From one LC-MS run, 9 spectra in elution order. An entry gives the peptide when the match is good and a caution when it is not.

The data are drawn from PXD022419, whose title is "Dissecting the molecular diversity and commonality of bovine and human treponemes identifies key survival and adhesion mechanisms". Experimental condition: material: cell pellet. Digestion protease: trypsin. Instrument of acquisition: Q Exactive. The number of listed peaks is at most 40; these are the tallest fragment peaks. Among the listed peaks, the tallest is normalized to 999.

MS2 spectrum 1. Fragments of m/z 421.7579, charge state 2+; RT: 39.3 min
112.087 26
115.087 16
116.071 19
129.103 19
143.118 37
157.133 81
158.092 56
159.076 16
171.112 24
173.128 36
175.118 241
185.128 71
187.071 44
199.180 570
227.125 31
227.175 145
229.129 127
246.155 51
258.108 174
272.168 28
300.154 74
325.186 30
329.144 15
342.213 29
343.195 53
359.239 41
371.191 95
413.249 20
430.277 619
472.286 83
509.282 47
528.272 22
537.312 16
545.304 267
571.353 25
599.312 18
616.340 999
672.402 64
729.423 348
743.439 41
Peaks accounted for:
m/z 112.087: imm R-NH3
m/z 157.133: int LA-CO
m/z 158.092: y(1)-NH3
m/z 159.076: int AD-CO
m/z 175.118: y(1)
m/z 185.128: int LA
m/z 187.071: int AD
m/z 199.180: a(2)
m/z 227.175: b(2)
m/z 229.129: y(2)-NH3
m/z 246.155: y(2)
m/z 258.108: int ADA
m/z 300.154: int LAD
m/z 342.213: y(3)-NH3
m/z 359.239: y(3)
m/z 371.191: int LADA
m/z 430.277: y(4)
m/z 528.272: y(5)-NH3
m/z 545.304: y(5)
m/z 599.312: y(6)-NH3
m/z 616.340: y(6)
m/z 729.423: y(7)
Proposed peptides:
* ILADAIAR, 0.50
* ILADALAR, 0.50
Likely co-fragmented peptide: VATVSLPR [z=2] - b(2) 171.112, y(4) 472.286, y(5) 571.353, y(6) 672.402, y(7) 743.439

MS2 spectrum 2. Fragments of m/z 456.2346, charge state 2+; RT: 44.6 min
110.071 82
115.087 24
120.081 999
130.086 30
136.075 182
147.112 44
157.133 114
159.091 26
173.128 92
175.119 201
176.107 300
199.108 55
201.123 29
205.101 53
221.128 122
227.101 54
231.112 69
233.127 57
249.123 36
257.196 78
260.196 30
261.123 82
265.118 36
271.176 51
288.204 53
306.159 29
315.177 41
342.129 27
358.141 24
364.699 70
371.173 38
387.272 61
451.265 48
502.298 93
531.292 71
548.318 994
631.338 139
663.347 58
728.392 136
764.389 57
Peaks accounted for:
m/z 120.081: imm F
m/z 136.075: imm Y
m/z 175.119: y(1)
m/z 221.128: a(2)
m/z 231.112: b(2)-H2O
m/z 233.127: int PY-CO
m/z 249.123: b(2)
m/z 261.123: int PY
m/z 271.176: y(2)-NH3
m/z 288.204: y(2)
m/z 451.265: y(3)
m/z 531.292: y(4)-NH3
m/z 548.318: y(4)
m/z 663.347: y(5)
m/z 764.389: y(6)
Proposed peptides:
* FTDPYLR, 0.99
Modifications: none
Calculated mass: 910.4549 Da
Stretches of unproven order: none

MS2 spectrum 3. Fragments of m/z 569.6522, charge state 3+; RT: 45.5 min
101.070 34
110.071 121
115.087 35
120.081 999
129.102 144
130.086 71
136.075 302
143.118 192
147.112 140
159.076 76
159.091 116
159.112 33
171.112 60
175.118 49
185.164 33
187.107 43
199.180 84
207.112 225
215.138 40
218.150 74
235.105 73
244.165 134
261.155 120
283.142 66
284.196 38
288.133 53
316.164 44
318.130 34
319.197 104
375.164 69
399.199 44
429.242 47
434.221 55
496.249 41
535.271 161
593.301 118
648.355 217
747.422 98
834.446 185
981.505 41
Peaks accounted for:
m/z 101.070: imm Q
m/z 129.102: y(1)-H2O
m/z 130.086: y(1)-NH3
m/z 143.118: a(2)
m/z 147.112: y(1)
m/z 171.112: b(2)
m/z 244.165: y(2)
m/z 284.196: b(3)
Proposed peptides:
* GIILIDERPQEQAPK, 0.90
Modifications: none
Calculated mass: 1705.9363 Da
Protein match: RNA methyltransferase, TrmH family, group 3 (HMPREF9195_01614, A0AA87NQ40)
Stretches of unproven order: G1-I2, L4-A13
Likely co-fragmented peptide: ASFSVITDTAK [z=2] - b(2) 159.076, y(2) 218.150, y(3) 319.197, y(4) 434.221, y(5) 535.271, y(6) 648.355, y(7) 747.422

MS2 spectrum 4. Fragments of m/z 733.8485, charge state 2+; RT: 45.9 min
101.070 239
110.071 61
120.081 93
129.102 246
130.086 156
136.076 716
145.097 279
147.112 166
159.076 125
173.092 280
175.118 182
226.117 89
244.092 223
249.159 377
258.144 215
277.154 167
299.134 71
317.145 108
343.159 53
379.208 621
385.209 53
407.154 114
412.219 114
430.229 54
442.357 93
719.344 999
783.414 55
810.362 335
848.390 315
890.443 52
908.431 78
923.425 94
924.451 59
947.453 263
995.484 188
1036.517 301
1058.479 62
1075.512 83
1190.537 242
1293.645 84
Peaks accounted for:
m/z 101.070: imm Q
m/z 120.081: imm F
m/z 136.076: imm Y
m/z 175.118: y(1)
m/z 226.117: int PQ
m/z 244.092: int DQ
m/z 249.159: a(2)
m/z 277.154: b(2)
m/z 343.159: int DQV
m/z 379.208: y(3)
m/z 407.154: int YDQ
m/z 719.344: y(6)
m/z 848.390: y(7)
m/z 947.453: y(8)
m/z 1058.479: y(9)-NH3
m/z 1075.512: y(9)
m/z 1190.537: y(10)
Proposed peptides:
* IYDQVEPQDGFR, 0.99
Modifications: none
Calculated mass: 1465.6838 Da
Protein match: DUF488 family protein (HMPREF9195_02190, A0AA87NPX5)
Stretches of unproven order: I1-Y2, P7-D9, G10-F11

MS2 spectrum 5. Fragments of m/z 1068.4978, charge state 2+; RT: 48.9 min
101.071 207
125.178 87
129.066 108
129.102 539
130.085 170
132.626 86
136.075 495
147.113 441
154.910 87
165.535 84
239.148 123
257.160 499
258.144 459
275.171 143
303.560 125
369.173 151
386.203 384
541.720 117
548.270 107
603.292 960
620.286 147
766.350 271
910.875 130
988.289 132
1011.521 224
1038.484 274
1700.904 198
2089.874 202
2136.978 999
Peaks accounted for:
m/z 101.071: imm Q
m/z 129.066: int AG
m/z 129.102: y(1)-H2O
m/z 130.085: y(1)-NH3
m/z 136.075: imm Y
m/z 147.113: y(1)
m/z 257.160: y(2)-H2O
m/z 258.144: y(2)-NH3
m/z 275.171: y(2)
m/z 386.203: y(3)-H2O
m/z 603.292: b(5)
m/z 620.286: y(5)
m/z 766.350: b(6)
Proposed peptides:
* RTVMDYATVAGSTYTDEQK, 0.90
Modifications: none
Calculated mass: 2134.9841 Da
Protein match: Flagellar filament outer layer protein (HMPREF9195_02104, A0AA87TE87)
Stretches of unproven order: R1-D5, A7-Y14, T15-E17

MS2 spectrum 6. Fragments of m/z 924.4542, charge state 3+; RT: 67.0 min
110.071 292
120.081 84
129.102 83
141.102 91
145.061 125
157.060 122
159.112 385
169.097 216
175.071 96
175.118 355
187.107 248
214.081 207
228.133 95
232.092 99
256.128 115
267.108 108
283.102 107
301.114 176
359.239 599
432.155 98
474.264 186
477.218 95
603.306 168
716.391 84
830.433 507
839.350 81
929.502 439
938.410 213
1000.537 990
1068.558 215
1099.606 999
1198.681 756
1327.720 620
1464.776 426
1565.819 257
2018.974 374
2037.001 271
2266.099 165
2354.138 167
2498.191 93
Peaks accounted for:
m/z 110.071: imm H
m/z 145.061: int SG
m/z 157.060: int SS-H2O
m/z 159.112: a(2)
m/z 169.097: b(2)-H2O
m/z 175.071: int SS
m/z 175.118: y(1)
m/z 187.107: b(2)
m/z 214.081: int SSG-H2O
m/z 228.133: int VQ
m/z 232.092: int SSG
m/z 256.128: b(3)-H2O
m/z 267.108: int HE
m/z 359.239: y(3)
m/z 474.264: y(4)
m/z 603.306: y(5)
m/z 716.391: y(6)
m/z 830.433: y(7)
m/z 929.502: y(8)
m/z 1000.537: y(9)
m/z 1068.558: y(19) 2+
m/z 1099.606: y(10)
m/z 1198.681: y(11)
m/z 1327.720: y(12)
m/z 1464.776: y(13)
m/z 1565.819: y(14)
m/z 2037.001: y(18)
m/z 2354.138: y(21)
m/z 2498.191: y(23)
Proposed peptides:
* VSSGSSMVQDDLTHEVVAVNIEDAIR, 0.99
Modifications: none
Calculated mass: 2770.3443 Da
Protein match: Autoinducer 2 aldolase (HMPREF9195_00530, A0AA87NNM2)
Stretches of unproven order: V1-S2, G4-S5, S6-M7, Q9-L12, A24-I25

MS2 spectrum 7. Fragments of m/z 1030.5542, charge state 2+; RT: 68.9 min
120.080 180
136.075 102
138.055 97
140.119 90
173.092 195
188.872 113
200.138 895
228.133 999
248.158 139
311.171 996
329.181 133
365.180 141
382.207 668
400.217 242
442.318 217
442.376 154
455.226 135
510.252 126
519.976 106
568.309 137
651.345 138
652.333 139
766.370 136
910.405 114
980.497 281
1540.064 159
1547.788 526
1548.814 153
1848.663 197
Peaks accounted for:
m/z 120.080: imm F
m/z 173.092: int TA
m/z 200.138: a(2)
m/z 228.133: b(2)
m/z 248.158: y(2)
m/z 311.171: b(3)-H2O
m/z 329.181: b(3)
m/z 382.207: b(4)-H2O
m/z 400.217: b(4)
m/z 510.252: y(4)
m/z 568.309: int PSNGVI
m/z 652.333: y(6)
m/z 766.370: y(7)
m/z 980.497: y(9)
m/z 1547.788: y(15)
Proposed peptides:
* NLTALPSNGVITLNAADFTK, 0.90
Modifications: none
Calculated mass: 2059.0950 Da
Stretches of unproven order: N1-L2, P6-I11, T12-L13, D17-F18, T19-K20

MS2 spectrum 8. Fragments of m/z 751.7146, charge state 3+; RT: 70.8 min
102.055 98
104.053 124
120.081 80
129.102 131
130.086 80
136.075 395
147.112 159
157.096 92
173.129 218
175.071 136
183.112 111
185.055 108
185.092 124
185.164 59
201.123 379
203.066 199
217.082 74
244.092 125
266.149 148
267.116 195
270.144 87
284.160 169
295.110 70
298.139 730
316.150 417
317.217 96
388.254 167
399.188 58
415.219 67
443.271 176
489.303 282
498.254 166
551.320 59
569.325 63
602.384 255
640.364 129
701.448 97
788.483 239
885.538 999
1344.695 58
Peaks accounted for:
m/z 102.055: imm E
m/z 104.053: imm M
m/z 129.102: y(1)-H2O
m/z 130.086: y(1)-NH3
m/z 136.075: imm Y
m/z 147.112: y(1)
m/z 157.096: int PS-CO
m/z 173.129: int SL-CO
m/z 175.071: a(2)
m/z 183.112: int SL-H2O
m/z 185.055: b(2)-H2O
m/z 185.092: int PS
m/z 201.123: int SL
m/z 203.066: b(2)
m/z 217.082: int TD
m/z 244.092: int NE
m/z 266.149: int PSV-H2O
m/z 267.116: int MY-CO
m/z 284.160: int PSV
m/z 295.110: int MY
m/z 298.139: b(3)-H2O
m/z 316.150: b(3)
m/z 317.217: y(3)
m/z 388.254: y(4)
m/z 415.219: b(4)
m/z 443.271: y(9) 2+
m/z 489.303: y(5)
m/z 498.254: b(5)-H2O
m/z 569.325: int PSVITA
m/z 602.384: y(6)
m/z 701.448: y(7)
m/z 788.483: y(8)
m/z 885.538: y(9)
m/z 1344.695: y(13)
Proposed peptides:
* DSLVTVMYTDNEPSVITAAVK, 0.99
Modifications: none
Calculated mass: 2252.1246 Da
Protein match: HEAT repeat domain-containing protein (HMPREF9195_01524, A0AA87NPX7)
Stretches of unproven order: D1-S2, T5-Y8, T9-E12, A19-V20

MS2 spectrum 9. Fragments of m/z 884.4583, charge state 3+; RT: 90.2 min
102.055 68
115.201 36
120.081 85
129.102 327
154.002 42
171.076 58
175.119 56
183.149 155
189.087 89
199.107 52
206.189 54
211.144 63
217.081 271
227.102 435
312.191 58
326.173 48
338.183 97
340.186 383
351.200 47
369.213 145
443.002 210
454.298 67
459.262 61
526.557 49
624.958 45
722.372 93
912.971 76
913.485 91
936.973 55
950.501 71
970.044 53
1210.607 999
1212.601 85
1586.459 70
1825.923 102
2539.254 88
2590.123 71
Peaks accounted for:
m/z 102.055: imm E
m/z 120.081: imm F
m/z 175.119: y(1)
m/z 189.087: a(2)
m/z 217.081: b(2)
m/z 312.191: int PLT
m/z 326.173: y(5) 2+
m/z 338.183: y(2)
m/z 340.186: int EPL
m/z 369.213: int PLTG
m/z 722.372: y(6)
m/z 912.971: y(15) 2+
m/z 950.501: y(8)
m/z 1210.607: y(10)
Proposed peptides:
* TDEPLTGIPELFKPYLDAIAEYR, 0.90
Modifications: none
Calculated mass: 2650.3530 Da
Protein match: Uncharacterized protein (HMPREF9195_01359, A0AA87TGH2)
Stretches of unproven order: T1-D2, E3-I8, P9-K13, P14-Y15, L16-D17, I19-E21